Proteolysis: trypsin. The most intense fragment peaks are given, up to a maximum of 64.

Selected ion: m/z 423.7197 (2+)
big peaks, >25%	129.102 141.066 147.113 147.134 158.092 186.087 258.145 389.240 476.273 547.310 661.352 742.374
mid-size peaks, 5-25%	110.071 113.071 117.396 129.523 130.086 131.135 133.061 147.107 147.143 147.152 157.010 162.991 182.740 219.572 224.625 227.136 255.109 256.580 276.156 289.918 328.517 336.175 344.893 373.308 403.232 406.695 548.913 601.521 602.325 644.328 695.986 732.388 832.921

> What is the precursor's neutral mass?
M = (m/z − 1.00728) × 2 = 845.425 Da.

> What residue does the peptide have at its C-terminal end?
Residue: lysine (K).

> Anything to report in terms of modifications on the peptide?
No, none to report.

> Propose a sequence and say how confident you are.
NANASLEK
Reliability: 99%
Could also be: none

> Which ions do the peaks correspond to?
147.113 (y1), 276.156 (y2), 389.240 (y3), 476.273 (y4), 547.310 (y5), 661.352 (y6), 732.388 (y7), 186.087 (b2), 129.102 (y1-H2O), 130.086 (y1-NH3), 258.145 (y2-H2O), 644.328 (y6-NH3), 158.092 (a2)

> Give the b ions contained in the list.
b2.